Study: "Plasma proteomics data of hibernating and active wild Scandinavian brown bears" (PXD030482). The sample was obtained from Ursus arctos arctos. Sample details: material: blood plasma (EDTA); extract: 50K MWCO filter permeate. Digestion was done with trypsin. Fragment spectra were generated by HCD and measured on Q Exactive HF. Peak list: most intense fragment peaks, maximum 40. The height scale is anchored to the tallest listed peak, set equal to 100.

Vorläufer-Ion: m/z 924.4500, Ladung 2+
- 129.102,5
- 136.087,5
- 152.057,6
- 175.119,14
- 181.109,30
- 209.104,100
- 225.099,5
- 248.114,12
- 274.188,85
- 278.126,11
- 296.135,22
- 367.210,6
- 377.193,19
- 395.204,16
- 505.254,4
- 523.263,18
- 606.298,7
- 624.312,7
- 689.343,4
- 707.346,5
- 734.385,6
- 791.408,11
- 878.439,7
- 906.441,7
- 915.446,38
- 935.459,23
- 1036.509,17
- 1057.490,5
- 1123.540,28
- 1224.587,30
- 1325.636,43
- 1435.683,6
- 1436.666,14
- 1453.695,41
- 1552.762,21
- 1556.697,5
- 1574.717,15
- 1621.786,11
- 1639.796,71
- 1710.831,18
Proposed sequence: HASVQTTSTGSGPFTDVR
Assignment confidence: 0.99
Formula: C77H122N24O29
Calculated monoisotopic mass: 1846.8810 Da
Backbone bonds with an ion: 14 of 17
Residues the ladder does not order: P13-D16
Fragment annotation: [(175.119, "y1"), (274.188, "y2"), (734.385, "y6"), (791.408, "y7"), (878.439, "y8"), (935.459, "y9"), (1036.509, "y10"), (1123.540, "y11"), (1224.587, "y12"), (1325.636, "y13"), (1453.695, "y14"), (1552.762, "y15"), (1639.796, "y16"), (1710.831, "y17"), (209.104, "b2"), (296.135, "b3"), (395.204, "b4"), (523.263, "b5"), (624.312, "b6"), (1057.490, "b11"), (1574.717, "b16"), (1435.683, "y14-H2O"), (1436.666, "y14-NH3"), (1621.786, "y16-H2O"), (278.126, "b3-H2O"), (377.193, "b4-H2O"), (505.254, "b5-H2O"), (606.298, "b6-H2O"), (707.346, "b7-H2O"), (1556.697, "b16-H2O"), (181.109, "a2"), (367.210, "a4"), (915.446, "prec-H2O++")]